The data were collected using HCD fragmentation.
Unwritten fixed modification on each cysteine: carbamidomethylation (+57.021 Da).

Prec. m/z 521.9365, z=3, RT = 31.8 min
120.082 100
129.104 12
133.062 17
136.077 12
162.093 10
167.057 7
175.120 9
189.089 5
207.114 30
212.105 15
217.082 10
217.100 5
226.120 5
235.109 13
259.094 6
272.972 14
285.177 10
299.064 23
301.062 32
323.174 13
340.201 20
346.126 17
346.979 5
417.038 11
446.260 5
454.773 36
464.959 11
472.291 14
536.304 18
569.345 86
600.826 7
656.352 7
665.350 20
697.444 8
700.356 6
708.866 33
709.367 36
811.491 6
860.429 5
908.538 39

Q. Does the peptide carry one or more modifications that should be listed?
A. No modification to report.

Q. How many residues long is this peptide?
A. Residue count: 13.

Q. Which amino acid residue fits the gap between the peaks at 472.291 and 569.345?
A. The two peaks differ by 97.054; this matches proline (P), residue mass 97.053.

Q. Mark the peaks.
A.
175.12	y1 +R
472.29	y4 +PTV
569.35	y5 +P
285.18	y5++
697.44	y6 +K
811.49	y7 +N
908.54	y8 +P
454.77	y8++
536.30	y9++ +Y
600.83	y10++ +E
665.35	y11++ +E
708.87	y12++ +S
235.11	b2 +FS
446.26	y8-NH3++
700.36	y12-NH3++
217.10	b2-H2O
207.11	a2
189.09	SE-CO internal
212.11	PN internal
217.08	SE internal
259.09	EE internal
340.20	PNK internal
346.13	SEE internal
120.08	immonium F
136.08	immonium Y
709.37	y12++ M+1

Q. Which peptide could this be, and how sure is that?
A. {"FSEEYPNKPPTVR": 0.99}

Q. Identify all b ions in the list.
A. b2.

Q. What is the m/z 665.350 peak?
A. The peak at m/z 665.350 comes from y11++, that is, the last 11 residues (EEYPNKPPTVR), charge 2+.

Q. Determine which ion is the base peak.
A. m/z 120.082, ion immonium F, the immonium ion of phenylalanine.

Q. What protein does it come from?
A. Ubiquitin-conjugating enzyme E2 B (UBE2B, P63146), residues 59 to 71.